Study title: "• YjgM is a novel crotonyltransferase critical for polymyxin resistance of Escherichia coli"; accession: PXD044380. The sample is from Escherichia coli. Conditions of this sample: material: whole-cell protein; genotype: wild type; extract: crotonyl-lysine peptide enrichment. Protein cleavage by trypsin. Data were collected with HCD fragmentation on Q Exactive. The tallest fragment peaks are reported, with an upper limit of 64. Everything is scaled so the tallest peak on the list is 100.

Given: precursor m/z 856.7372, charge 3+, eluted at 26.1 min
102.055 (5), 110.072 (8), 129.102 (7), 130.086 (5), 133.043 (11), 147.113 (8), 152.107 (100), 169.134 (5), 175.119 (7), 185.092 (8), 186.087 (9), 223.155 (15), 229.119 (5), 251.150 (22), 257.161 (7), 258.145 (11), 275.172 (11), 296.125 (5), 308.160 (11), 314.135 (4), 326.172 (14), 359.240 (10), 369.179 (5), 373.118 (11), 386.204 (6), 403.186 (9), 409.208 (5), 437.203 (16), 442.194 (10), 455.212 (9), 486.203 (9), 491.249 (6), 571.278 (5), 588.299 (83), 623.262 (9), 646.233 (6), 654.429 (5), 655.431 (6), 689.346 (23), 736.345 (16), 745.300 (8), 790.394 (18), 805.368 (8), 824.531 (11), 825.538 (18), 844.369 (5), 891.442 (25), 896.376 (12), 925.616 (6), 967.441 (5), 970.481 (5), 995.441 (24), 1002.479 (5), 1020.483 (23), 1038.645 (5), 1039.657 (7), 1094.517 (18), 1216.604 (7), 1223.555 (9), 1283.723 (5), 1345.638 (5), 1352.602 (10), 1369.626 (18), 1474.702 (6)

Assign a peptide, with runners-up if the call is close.
HLPC[Carbamidomethyl]DIC[Carbamidomethyl]VVEEK[Crotonyl]ETTTPSEQK
Estimated probability: 99%
Alternatives: none in contention

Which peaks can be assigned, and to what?
y5	588.299
y8	891.442
b8	995.441
y9	1020.483
y6	689.346
b2	251.150
y7	790.394
b9	1094.517
b6	736.345
EEK[Crotonyl]-H2O internal	437.203
a2	223.155
EK[Crotonyl] internal	326.172
b7	896.376
EK[Crotonyl]-H2O internal	308.160
y2-NH3	258.145
y2	275.172
PC[Carbamidomethyl]D internal	373.118
imm(C(cam))	133.043
b11	1352.602
PSEQ internal	442.194
LPC[Carbamidomethyl]D internal	486.203
b10	1223.555
b5	623.262
EEK[Crotonyl] internal	455.212
imm(H)	110.072
y1	147.113
PS internal	185.092
PC[Carbamidomethyl]DIC[Carbamidomethyl]V internal	745.300
y10	1216.604
y1-H2O	129.102
y2-H2O	257.161
y12	1474.702
y4	491.249
PC[Carbamidomethyl]DIC[Carbamidomethyl] internal	646.233
y3-H2O	386.204
y1-NH3	130.086
PSE-H2O internal	296.125
y9-H2O	1002.479
imm(E)	102.055
DI internal	229.119
y5-NH3	571.278
y11	1345.638
PSE internal	314.135

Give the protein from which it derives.
Glycerol uptake facilitator protein (glpF, P0AER2), residues 258 to 278.

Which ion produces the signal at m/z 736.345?
The peak at m/z 736.345 is b6: the first 6 residues (HLPCDI), charge 1+.